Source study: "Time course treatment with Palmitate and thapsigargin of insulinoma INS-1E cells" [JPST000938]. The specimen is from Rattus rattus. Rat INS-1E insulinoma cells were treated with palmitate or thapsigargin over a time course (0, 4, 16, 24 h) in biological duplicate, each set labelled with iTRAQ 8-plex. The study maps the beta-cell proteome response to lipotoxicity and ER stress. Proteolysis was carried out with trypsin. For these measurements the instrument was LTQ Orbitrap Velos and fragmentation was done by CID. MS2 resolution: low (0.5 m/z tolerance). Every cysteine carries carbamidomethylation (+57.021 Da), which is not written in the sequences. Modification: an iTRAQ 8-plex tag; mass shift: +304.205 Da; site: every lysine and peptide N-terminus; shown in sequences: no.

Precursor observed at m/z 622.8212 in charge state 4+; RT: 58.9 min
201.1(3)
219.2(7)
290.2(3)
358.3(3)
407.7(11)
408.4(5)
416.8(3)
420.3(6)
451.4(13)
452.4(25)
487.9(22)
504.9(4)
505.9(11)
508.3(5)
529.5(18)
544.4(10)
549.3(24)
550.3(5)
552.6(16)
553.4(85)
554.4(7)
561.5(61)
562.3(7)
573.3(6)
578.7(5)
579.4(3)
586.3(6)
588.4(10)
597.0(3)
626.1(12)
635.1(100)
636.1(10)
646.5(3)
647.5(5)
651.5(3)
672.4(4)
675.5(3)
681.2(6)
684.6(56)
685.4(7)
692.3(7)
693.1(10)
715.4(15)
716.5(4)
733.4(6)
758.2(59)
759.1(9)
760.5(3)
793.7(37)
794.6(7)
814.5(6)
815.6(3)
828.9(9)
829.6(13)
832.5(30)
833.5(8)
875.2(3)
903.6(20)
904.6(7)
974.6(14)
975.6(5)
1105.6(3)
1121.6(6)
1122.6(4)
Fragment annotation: 451.4 is y_1 | 588.4 is y_2 | 760.5 is y_4 | 1105.6 is y_7 | 635.1 is y_8++ | 684.6 is y_9++ | 758.2 is y_10++ | 505.9 is y_10+++ | 793.7 is y_11++ | 529.5 is y_11+++ | 828.9 is y_12++ | 420.3 is b_1 | 549.3 is b_2 | 646.5 is b_3 | 733.4 is b_4 | 832.5 is b_5 | 903.6 is b_6 | 452.4 is b_6++ | 974.6 is b_7 | 487.9 is b_7++ | 1121.6 is b_8 | 561.5 is b_8++ | 626.1 is y_8-H2O++ | 715.4 is b_4-H2O | 553.4 is y_7++ or y_12+++ | 550.3 is b_2 13C | 716.5 is b_4-H2O 13C | 833.5 is b_5 13C | 904.6 is b_6 13C | 975.6 is b_7 13C | 1122.6 is b_8 13C
Best match: DEPSVAAM[+15.9949]VYPFTGDHK
Confidence in the match: confident
Mods: oxidation on M8; Theoretical neutral mass: 2487.2565 Da; Precursor error: -0.3 ppm; Explained intensity: 77%; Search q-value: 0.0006; Measured neutral mass: 2487.256 Da; Stretches of unproven order: P11-T13, G14-D15